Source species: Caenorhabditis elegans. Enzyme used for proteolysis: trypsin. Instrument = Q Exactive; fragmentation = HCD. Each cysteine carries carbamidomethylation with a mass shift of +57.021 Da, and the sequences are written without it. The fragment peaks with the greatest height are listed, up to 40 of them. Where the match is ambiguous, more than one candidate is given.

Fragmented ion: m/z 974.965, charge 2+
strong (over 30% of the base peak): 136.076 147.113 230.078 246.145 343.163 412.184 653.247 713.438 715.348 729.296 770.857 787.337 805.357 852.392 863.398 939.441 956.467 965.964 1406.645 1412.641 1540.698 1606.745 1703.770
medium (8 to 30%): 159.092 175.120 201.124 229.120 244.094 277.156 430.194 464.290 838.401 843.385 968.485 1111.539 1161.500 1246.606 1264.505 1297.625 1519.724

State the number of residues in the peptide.
Residue count: 17.

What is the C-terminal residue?
N (asparagine).

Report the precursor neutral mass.
Result 1947.915 Da; calc: (m/z − 1.00728) × 2.

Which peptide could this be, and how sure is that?
NDLSICGTLHSVDQYLN (99%)

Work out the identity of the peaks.
  246.145 y2
  838.401 y7
  1246.606 y11
  1406.645 y12
  1519.724 y13
  1606.745 y14
  230.078 b2
  343.163 b3
  430.194 b4
  1111.539 b10
  1297.625 b12
  1412.641 b13
  1540.698 b14
  770.857 b14^2+
  1703.770 b15
  852.392 b15^2+
  229.120 y2-NH3
  412.184 b4-H2O
  956.467 b9-H2O
  843.385 b15-H2O^2+
  965.964 prec-H2O^2+
  201.124 int(LS)
  244.094 int(DQ)
  277.156 int(YL)
  136.076 Imm-Y

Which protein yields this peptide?
U6 snRNA-associated Sm-like protein LSm2 (gut-2, P92022), residues 21 to 37.

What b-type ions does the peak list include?
b2, b3, b4, b10, b12, b13, b14 and b15.